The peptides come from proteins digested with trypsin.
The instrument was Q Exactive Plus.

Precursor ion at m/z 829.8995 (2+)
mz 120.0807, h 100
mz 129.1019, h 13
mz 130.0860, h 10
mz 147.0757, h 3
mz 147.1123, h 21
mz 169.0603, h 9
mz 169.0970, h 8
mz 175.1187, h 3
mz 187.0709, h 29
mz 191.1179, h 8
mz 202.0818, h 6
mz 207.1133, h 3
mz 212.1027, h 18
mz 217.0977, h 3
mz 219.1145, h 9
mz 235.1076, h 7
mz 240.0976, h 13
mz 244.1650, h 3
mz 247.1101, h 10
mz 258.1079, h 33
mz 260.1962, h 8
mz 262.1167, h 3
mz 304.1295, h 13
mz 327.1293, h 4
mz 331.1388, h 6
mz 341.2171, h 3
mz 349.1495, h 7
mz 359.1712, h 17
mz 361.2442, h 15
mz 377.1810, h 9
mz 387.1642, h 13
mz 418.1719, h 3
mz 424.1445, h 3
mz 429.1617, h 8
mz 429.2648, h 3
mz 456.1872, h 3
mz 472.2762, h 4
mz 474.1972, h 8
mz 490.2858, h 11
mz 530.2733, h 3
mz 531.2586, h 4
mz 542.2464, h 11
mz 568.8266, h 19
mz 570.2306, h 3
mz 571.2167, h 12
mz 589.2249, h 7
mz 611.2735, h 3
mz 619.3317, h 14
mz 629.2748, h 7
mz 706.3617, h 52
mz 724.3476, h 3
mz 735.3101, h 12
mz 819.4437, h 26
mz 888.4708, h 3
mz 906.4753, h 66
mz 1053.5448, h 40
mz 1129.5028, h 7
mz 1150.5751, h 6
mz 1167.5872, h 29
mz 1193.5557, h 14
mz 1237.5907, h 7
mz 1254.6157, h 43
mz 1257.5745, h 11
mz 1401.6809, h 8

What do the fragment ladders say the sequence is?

The precursor appears at m/z 829.8995 with charge 2+; its neutral mass is 1657.784 Da.

y fragments, read from the C-terminus, starting with one water and one proton (19.018):
y1 147.1123: +128.0945 = K
y2 260.1962: +113.0839 = L/I
y3 361.2442: +101.0480 = T
y4 490.2858: +129.0416 = E
y5 619.3317: +129.0459 = E
y6 706.3617: +87.0300 = S
y7 819.4437: +113.0820 = L/I
y8 906.4753: +87.0316 = S
y9 1053.5448: +147.0695 = F
y10 1167.5872: +114.0424 = N
y11 1254.6157: +87.0285 = S
y12 1401.6809: +147.0652 = F
Delta mass, final y ion to intact peptide (MH+): 257.11 = a mass that would fit A + W, or E + Q

b series, N-terminal residue first, counted from a proton (1.007):
b 187.0709: +186.0636 = a mass that would fit W, or A + D, or E + G
b 258.1079: +71.0370 = A

Result: {186.0636}AFSNFSLSEETLK, incomplete where a mass is shown. L stands for leucine or isoleucine, which have the same mass.

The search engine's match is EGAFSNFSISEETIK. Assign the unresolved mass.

EG accounts for the 186.0636 gap (calc. 186.064).
Whole peptide: calculated 1657.784 Da, measured 1657.784.

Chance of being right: 99%
Peak labels:
mz,ion
120.0807,F immonium
129.1019,y1-H2O
130.0860,y1-NH3
147.1123,y1
169.0603,b2-H2O
187.0709,b2
191.1179,AF-CO internal
202.0818,SN internal
207.1133,FS-CO internal
217.0977,FS-H2O internal
219.1145,AF internal
235.1076,FS internal
240.0976,b3-H2O
258.1079,b3
260.1962,y2
262.1167,NF internal
331.1388,FSN-H2O internal
349.1495,FSN internal
361.2442,y3
387.1642,b4-H2O
472.2762,y4-H2O
474.1972,b5-H2O
490.2858,y4
589.2249,b6-NH3
619.3317,y5
706.3617,y6
735.3101,b7-H2O
819.4437,y7
888.4708,y8-H2O
906.4753,y8
1053.5448,y9
1167.5872,y10
1237.5907,y11-NH3
1254.6157,y11
1401.6809,y12